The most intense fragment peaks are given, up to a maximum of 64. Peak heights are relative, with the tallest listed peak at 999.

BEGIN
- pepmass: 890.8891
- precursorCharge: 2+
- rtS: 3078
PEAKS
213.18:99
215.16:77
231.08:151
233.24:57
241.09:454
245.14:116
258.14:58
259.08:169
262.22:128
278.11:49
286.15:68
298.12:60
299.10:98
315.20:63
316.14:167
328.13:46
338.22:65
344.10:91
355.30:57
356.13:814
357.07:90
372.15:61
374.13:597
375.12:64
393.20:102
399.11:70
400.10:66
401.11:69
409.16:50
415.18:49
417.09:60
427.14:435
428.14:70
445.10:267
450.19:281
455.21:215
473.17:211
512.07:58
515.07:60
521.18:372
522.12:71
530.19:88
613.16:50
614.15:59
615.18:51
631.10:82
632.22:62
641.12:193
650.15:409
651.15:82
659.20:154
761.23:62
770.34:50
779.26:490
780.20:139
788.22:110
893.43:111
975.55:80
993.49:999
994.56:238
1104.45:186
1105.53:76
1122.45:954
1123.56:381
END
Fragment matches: 262.22 y2 +SR; 393.20 y3 +M; 450.19 y4 +G; 521.18 y5 +A; 650.15 y6 +E; 779.26 y7 +E; 993.49 y9 +TL; 1122.45 y10 +E; 259.08 b2 +EE; 374.13 b3 +D; 473.17 b4 +V; 659.20 b5 +W; 788.22 b6 +E; 245.14 y2-NH3; 761.23 y7-H2O; 1104.45 y10-H2O; 241.09 b2-H2O; 356.13 b3-H2O; 455.21 b4-H2O; 641.12 b5-H2O; 770.34 b6-H2O; 231.08 a2; 445.10 a4; 357.07 b3-H2O M+1; 522.12 y5 M+1; 651.15 y6 M+1; 780.20 y7 M+1; 994.56 y9 M+1; 1123.56 y10 M+1
Leading candidate: EEDVWETLEEAGMSR
Probability: 0.99
Chemical formula: C74H113N19O30S
Calculated monoisotopic mass: 1779.7621 Da
Precursor mass error: +0.8 ppm
Bond coverage: 11 of 14
Protein match: DNA-directed RNA polymerase subunit beta (rpoB, P37870)
Protein's organism: Bacillus subtilis
Residues whose order the peaks leave open: T7-L8, S14-R15

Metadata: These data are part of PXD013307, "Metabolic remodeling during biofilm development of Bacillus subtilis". Sample: Bacillus subtilis subsp. subtilis NCIB 3610 = ATCC 6051 = DSM 10. Recorded for this sample: strain: NCIB 3610; material: pellicle biofilm cells; time: 28 h. Digestion of the proteins employed trypsin. Fragmentation | HCD. Fragment tolerance: 0.5 m/z.